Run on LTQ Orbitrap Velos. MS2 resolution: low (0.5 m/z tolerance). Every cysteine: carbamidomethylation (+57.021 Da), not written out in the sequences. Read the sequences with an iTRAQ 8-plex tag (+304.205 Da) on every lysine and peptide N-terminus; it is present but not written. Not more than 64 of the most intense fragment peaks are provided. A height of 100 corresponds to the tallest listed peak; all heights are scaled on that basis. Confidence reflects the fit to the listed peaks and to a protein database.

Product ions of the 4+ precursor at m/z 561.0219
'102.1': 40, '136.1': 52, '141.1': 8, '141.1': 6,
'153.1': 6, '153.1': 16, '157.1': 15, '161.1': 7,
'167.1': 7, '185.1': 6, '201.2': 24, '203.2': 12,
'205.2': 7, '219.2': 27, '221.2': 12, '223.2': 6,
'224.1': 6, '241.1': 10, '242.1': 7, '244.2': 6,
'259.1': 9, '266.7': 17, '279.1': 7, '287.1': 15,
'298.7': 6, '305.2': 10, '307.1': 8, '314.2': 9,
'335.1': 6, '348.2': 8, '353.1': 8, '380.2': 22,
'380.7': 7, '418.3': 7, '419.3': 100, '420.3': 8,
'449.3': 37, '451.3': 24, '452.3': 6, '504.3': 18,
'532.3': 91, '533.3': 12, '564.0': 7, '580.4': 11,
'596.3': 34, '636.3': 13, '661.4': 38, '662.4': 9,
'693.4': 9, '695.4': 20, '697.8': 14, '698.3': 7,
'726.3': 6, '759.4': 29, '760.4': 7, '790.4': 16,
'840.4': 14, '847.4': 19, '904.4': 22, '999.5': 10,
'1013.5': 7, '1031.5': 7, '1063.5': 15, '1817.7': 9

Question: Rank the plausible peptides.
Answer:
1) P[+15.9949]NQVLDP[+15.9949]LAS[+79.9663]EQLLCQ	very strong

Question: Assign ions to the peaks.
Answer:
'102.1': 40 n/a, '136.1': 52 n/a, '141.1': 8 n/a, '141.1': 6 n/a,
'153.1': 6 n/a, '153.1': 16 n/a, '157.1': 15 n/a, '161.1': 7 n/a,
'167.1': 7 n/a, '185.1': 6 n/a, '201.2': 24 n/a, '203.2': 12 n/a,
'205.2': 7 n/a, '219.2': 27 n/a, '221.2': 12 n/a, '223.2': 6 n/a,
'224.1': 6 n/a, '241.1': 10 n/a, '242.1': 7 n/a, '244.2': 6 n/a,
'259.1': 9 n/a, '266.7': 17 b2 2+, '279.1': 7 n/a, '287.1': 15 n/a,
'298.7': 6 n/a, '305.2': 10 n/a, '307.1': 8 y2, '314.2': 9 n/a,
'335.1': 6 n/a, '348.2': 8 n/a, '353.1': 8 n/a, '380.2': 22 b4 2+,
'380.7': 7 n/a, '418.3': 7 b1, '419.3': 100 n/a, '420.3': 8 n/a,
'449.3': 37 n/a, '451.3': 24 n/a, '452.3': 6 n/a, '504.3': 18 a2,
'532.3': 91 b2, '533.3': 12 n/a, '564.0': 7 n/a, '580.4': 11 n/a,
'596.3': 34 n/a, '636.3': 13 n/a, '661.4': 38 y5, '662.4': 9 y5 iso1,
'693.4': 9 n/a, '695.4': 20 n/a, '697.8': 14 n/a, '698.3': 7 n/a,
'726.3': 6 b10 2+, '759.4': 29 b4, '760.4': 7 b4 iso1, '790.4': 16 y6,
'840.4': 14 n/a, '847.4': 19 n/a, '904.4': 22 n/a, '999.5': 10 b15-H3PO4 2+,
'1013.5': 7 n/a, '1031.5': 7 n/a, '1063.5': 15 n/a, '1817.7': 9 n/a

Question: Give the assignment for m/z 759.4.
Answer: What appears at m/z 759.4 is b4, namely the first 4 residues (PNQV), charge 1+.